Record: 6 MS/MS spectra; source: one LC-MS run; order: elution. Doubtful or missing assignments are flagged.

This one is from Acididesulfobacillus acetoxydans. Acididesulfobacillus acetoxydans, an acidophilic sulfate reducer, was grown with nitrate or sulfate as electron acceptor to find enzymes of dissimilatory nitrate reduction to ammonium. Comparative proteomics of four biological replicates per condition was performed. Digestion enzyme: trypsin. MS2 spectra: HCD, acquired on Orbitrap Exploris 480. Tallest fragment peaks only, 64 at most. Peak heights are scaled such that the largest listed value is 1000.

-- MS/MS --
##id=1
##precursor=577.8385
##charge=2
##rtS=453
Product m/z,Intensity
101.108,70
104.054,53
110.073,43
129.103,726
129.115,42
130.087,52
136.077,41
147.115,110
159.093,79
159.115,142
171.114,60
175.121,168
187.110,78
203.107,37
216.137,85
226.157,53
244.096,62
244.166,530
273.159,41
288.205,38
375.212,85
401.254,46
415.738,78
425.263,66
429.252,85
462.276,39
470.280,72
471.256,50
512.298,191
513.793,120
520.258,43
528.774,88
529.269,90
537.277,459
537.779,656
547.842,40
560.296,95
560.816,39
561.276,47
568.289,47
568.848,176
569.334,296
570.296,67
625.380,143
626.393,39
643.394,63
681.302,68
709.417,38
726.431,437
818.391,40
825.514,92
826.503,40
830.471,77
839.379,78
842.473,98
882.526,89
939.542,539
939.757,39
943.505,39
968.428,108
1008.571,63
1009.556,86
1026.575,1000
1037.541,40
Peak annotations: y_1 +R = 175.121; y_2 +L = 288.205; y_3 +H = 425.263; y_4 +S = 512.298; y_5 +I = 625.380; y_6 +T = 726.431; y_7 +V = 825.514; y_8 +G = 882.526; y_9 +G = 939.542; y_9 2+ = 470.280; y_10 +S = 1026.575; y_10 2+ = 513.793; b_2 +KS = 216.137; b_3 +G = 273.159; b_5 +GV = 429.252; b_7 +TI = 643.394; y_6-NH3 = 709.417; y_10-H2O = 1008.571; y_10-NH3 = 1009.556; a_1 = 101.108; a_5 = 401.254; precursor-NH3 2+ = 569.334; imm. H = 110.073; imm. R = 129.115
Top hit: KSGGVTISHLR 0.99

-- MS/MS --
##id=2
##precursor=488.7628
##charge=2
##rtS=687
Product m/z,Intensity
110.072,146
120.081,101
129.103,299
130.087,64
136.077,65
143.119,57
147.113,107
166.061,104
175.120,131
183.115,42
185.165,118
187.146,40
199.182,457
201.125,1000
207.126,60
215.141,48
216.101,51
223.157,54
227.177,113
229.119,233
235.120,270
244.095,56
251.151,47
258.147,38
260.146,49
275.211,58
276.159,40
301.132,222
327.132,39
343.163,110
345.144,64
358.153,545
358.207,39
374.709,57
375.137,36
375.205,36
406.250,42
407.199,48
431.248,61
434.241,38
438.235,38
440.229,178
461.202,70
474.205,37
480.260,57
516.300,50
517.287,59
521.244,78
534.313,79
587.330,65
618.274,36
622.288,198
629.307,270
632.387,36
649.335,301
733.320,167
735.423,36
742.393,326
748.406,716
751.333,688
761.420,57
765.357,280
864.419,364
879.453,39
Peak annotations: y_1 +K = 147.113; y_2 +K = 275.211; y_3 +M = 406.250; y_4 +Q = 534.313; y_5 +D = 649.335; y_6 +V = 748.406; y_6 2+ = 374.709; y_7 2+ +I = 431.248; b_2 +DI = 229.119; y_1-H2O = 129.103; y_1-NH3 = 130.087; y_4-H2O = 516.300; y_4-NH3 = 517.287; b_7-NH3 2+ = 407.199; a_2 = 201.125; int. VDQ = 343.163; int. DQM = 375.137; int. VDQM = 474.205
Top hit: DIVDQMKK 0.99
Likely co-fragmented peptide: LLETNMEK, charge 2, m/z 489.26; its peaks: b_2 = 227.177; y_2 = 276.159; y_4 = 521.244; y_5 = 622.288; y_6 = 751.333; y_7 = 864.419

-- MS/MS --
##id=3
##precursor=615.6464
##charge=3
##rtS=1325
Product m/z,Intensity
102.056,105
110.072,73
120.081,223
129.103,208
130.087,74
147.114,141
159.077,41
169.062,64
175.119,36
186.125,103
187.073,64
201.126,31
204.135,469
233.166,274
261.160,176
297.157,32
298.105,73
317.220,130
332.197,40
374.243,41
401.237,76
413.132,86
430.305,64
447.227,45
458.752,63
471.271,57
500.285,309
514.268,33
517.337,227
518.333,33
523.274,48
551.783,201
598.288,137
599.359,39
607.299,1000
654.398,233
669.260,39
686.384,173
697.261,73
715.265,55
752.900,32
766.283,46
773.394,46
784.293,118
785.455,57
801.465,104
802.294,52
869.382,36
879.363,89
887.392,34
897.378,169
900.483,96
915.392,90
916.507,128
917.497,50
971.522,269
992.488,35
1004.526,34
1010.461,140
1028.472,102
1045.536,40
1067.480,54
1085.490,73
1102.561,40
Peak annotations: y_1 +R = 175.119; y_4 +PAQ = 471.271; y_7 +SNT = 773.394; b_2 +LS = 201.126; imm. E = 102.056; imm. F = 120.081
Top hit: LSEPAQEVFASNTPAQR 0.60
Likely co-fragmented peptide: FLADVSVPAANK, charge 2, m/z 616.34; its peaks: y_1 = 147.114; b_2 = 261.160; b_3 = 332.197; b_4 = 447.227; y_5 = 500.285; y_7 = 686.384; y_8 = 785.455; b_9 = 900.483; b_10 = 971.522

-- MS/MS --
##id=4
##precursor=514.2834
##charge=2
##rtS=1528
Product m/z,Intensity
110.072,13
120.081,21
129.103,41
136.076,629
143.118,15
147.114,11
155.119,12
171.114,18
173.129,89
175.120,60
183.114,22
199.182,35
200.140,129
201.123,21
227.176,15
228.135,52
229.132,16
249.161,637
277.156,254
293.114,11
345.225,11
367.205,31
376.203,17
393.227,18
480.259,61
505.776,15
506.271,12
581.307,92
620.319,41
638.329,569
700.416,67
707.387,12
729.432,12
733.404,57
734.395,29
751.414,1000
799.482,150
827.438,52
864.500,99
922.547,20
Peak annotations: y_1 +R = 175.120; y_3 +FA = 393.227; y_4 +S = 480.259; y_5 +T = 581.307; y_6 +G = 638.329; y_7 +L = 751.414; y_8 +L = 864.500; b_2 +YL = 277.156; y_2-NH3 = 229.132; y_3-NH3 = 376.203; y_6-H2O = 620.319; y_7-H2O = 733.404; y_7-H2O 2+ = 367.205; a_2 = 249.161; precursor-NH3 2+ = 505.776; int. LG-CO = 143.118; int. LG = 171.114; int. LL-CO = 199.182; int. LL = 227.176; imm. F = 120.081; imm. Y = 136.076
Top hit: YLLGTSFAR 0.90

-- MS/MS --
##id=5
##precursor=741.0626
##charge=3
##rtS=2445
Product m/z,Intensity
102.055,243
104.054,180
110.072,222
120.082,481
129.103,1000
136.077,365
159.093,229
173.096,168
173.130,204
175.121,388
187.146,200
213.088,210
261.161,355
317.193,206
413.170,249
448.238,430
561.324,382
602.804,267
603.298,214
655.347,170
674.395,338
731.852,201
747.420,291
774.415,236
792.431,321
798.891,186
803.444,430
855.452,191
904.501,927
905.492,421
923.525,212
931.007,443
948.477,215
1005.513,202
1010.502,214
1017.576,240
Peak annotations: y_1 +R = 175.121; y_3 +AA = 317.193; y_4 +M = 448.238; y_5 +L = 561.324; y_6 +L = 674.395; y_7 +E = 803.444; y_8 +T = 904.501; y_9 +I = 1017.576; b_7 = 792.431; b_11 2+ = 602.804; b_7-H2O = 774.415; int. PD = 213.088; int. PDEA = 413.170; imm. E = 102.055; imm. M = 104.054; imm. Y = 136.077
Top hit: KYKADSVPDEAITELLMAAR 0.90

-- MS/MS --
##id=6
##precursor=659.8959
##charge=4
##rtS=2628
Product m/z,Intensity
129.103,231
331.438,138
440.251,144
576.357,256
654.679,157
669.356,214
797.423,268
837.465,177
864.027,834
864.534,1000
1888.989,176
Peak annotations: y_16 2+ = 864.027; y_16 3+ = 576.357; b_6 = 669.356; b_7 +Q = 797.423; y_1-H2O = 129.103; int. PGTLA = 440.251; y_16 2+ isotope = 864.534
Top hit: QQLALDQLPGTLAVLLKYPKDLAK 0.60